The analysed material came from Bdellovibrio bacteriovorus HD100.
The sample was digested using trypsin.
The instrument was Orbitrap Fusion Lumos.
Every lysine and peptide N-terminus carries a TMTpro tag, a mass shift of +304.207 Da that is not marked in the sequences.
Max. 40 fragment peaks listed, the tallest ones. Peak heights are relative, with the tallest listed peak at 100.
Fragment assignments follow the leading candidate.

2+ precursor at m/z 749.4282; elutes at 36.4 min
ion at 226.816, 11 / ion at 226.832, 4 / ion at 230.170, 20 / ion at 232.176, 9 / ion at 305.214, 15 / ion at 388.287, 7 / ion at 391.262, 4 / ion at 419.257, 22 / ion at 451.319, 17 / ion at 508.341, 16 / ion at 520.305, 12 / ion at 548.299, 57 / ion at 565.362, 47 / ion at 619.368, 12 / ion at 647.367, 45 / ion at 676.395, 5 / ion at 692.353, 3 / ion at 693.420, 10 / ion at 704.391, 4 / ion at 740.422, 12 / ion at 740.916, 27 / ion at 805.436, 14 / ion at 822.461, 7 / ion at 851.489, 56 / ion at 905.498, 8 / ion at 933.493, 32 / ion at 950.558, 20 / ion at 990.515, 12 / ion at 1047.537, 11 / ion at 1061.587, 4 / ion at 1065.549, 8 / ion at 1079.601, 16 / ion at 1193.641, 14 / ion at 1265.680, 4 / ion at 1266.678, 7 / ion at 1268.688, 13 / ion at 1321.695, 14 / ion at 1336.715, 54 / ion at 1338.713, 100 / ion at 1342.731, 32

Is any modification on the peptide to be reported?
Nope.

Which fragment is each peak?
548.299 [b(2)], 851.489 [y(6)], 565.362 [y(3)], 647.367 [b(3)], 933.493 [b(6)], 740.916 [precursor-NH3++], 419.257 [b(1)], 950.558 [y(7)], 451.319 [y(1)], 508.341 [y(2)], 1079.601 [y(8)], 305.214 [tag ion], 805.436 [b(5)], 990.515 [b(7)], 619.368 [a(3)], 520.305 [a(2)], 740.422 [precursor-H2O++], 1047.537 [b(8)], 693.420 [y(4)], 905.498 [a(6)], 676.395 [y(4)-NH3], 391.262 [a(1)], 1061.587 [y(8)-H2O]

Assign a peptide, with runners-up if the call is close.
NEVTGQGGK
Certainty: 99%

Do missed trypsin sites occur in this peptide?
It has none.

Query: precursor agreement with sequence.
-1.7 ppm, based on a calculated m/z of 749.4295.

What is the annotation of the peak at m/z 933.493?
m/z 933.493 is labelled b(6), which refers to the first 6 residues (NEVTGQ), charge 1+.